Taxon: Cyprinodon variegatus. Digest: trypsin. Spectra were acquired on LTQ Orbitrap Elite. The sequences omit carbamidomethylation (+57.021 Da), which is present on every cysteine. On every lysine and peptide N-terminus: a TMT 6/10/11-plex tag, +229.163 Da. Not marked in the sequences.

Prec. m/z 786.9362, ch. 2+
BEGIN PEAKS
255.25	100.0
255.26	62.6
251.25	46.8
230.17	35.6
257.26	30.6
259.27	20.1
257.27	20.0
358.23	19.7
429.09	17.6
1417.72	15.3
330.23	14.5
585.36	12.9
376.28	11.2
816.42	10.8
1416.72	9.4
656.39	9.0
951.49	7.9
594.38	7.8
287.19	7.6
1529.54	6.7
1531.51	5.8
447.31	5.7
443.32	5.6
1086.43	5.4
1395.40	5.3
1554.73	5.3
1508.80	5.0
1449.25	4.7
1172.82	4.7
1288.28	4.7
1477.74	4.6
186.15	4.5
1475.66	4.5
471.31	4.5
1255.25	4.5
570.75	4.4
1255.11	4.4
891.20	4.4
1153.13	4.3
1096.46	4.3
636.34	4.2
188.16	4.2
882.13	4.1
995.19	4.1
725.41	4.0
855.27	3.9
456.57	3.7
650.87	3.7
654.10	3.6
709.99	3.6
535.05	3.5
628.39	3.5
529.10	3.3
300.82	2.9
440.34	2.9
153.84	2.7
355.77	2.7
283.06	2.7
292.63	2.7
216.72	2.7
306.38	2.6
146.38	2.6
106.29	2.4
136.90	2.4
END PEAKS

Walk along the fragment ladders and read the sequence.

The precursor m/z of 786.9362 at charge 2+ translates to a neutral mass of 1571.858 Da.

y ladder from the C-terminus, baseline water + proton = 19.018:
y1 376.28: +357.26 = K(+229.16)
y2 447.31: +71.03 = A
y3 594.38: +147.07 = F
What remains between the final y ion and the whole peptide (MH+)? 978.49 = unidentified residues

The b-ion series, read from the N-terminus, with a start of 1.007 (one proton):
b1 287.19: +286.18 = G with the terminal +229.16
b2 358.23: +71.04 = A
b3 471.31: +113.08 = L/I
b4 585.36: +114.05 = N
b5 656.39: +71.03 = A
b6 816.42: +160.03 = C(+57.02)

From b 816.42, y 594.38 and the neutral mass: 163.07 = Y

It matches GALNACYFAK, which is 1571.854 Da by calculation. The mass differences alone cannot distinguish L from I.

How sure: 0.99
Assigned peaks:
230.17,whole tag
358.23,b2
330.23,a2
585.36,b4
376.28,y1
816.42,b6
656.39,b5
594.38,y3
287.19,b1
447.31,y2
443.32,a3
471.31,b3
628.39,a5